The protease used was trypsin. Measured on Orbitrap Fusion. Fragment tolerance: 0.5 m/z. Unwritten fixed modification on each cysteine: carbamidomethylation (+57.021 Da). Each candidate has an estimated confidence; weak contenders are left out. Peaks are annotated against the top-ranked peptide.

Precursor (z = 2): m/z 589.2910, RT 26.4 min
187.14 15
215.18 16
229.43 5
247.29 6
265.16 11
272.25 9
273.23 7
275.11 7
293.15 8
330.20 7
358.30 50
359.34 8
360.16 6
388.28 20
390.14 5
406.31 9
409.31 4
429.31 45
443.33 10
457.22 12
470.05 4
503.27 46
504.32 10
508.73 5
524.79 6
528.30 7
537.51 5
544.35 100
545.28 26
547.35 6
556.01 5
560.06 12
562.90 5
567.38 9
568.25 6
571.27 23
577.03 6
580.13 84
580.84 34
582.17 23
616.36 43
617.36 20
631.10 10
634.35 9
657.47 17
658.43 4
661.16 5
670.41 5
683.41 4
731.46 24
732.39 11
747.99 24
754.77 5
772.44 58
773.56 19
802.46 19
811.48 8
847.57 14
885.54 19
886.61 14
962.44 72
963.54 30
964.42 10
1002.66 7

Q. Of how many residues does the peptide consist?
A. 11 amino acid residues.

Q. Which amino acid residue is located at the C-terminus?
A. Lysine, K.

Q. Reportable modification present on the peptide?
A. No modifications to list.

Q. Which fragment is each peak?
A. y2-NH3 = 187.14, y5++ = 215.18, a2 = 265.16, b2-H2O = 275.11, b2 = 293.15, y4 = 358.30, y4 M+1 = 359.34, b3-H2O = 388.28, b3 = 406.31, y5 = 429.31, y9++ = 443.33, b4-H2O = 503.27, b4-H2O M+1 = 504.32, y10++ = 524.79, y6 = 544.35, y6 M+1 = 545.28, precursor-H2O++ = 580.13, b5-H2O = 616.36, b5-H2O M+1 = 617.36, b5 = 634.35, y7 = 657.47, y7 M+1 = 658.43, b6-H2O = 731.46, b6-H2O M+1 = 732.39, y8 = 772.44, y8 M+1 = 773.56, b7-H2O = 802.46, y9 = 885.54, y9 M+1 = 886.61

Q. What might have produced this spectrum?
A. EYIDLDAPGGK (0.99)